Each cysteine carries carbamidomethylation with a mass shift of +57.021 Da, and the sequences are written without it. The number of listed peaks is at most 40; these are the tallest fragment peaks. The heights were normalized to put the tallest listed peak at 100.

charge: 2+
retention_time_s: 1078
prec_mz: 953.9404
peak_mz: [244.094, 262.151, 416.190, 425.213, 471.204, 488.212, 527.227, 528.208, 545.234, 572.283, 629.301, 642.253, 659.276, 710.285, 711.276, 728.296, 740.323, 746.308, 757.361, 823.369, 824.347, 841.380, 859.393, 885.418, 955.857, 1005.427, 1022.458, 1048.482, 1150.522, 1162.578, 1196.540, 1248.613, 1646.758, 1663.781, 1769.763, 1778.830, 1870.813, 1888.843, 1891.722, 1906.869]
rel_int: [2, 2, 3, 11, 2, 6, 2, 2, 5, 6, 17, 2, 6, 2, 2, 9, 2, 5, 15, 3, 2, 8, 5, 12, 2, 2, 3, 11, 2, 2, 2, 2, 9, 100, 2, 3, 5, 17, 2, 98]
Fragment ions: 262.151 = y(2); 425.213 = y(3); 572.283 = y(4); 629.301 = y(5); 757.361 = y(6); 885.418 = y(7); 1048.482 = y(8); 1663.781 = y(14); 244.094 = b(2); 488.212 = b(4); 545.234 = b(5); 659.276 = b(6); 746.308 = b(7); 859.393 = b(8); 1022.458 = b(9); 1150.522 = b(10); 1646.758 = y(14)-NH3; 527.227 = b(5)-H2O; 528.208 = b(5)-NH3; 642.253 = b(6)-NH3; 728.296 = b(7)-H2O; 841.380 = b(8)-H2O; 1005.427 = b(9)-NH3; 1906.869 = prec; 416.190 = int(NPFG)
First choice: ENPFGNSIYQQGFYSR
Reliability: firm
Calculated mass: 1905.8646 Da; Share of listed intensity explained: 88%; Backbone bonds with an ion: 12 of 15; Order not fixed by the main ion series: E1-N2, P3-F4, S15-R16

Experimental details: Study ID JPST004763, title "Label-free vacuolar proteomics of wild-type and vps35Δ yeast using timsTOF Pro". Source species: Saccharomyces cerevisiae. Recorded for this sample: strain: BY4741; material: isolated vacuoles; genotype: vps35 deletion; time: stationary phase. The digesting enzyme was trypsin. Instrument = timsTOF Pro.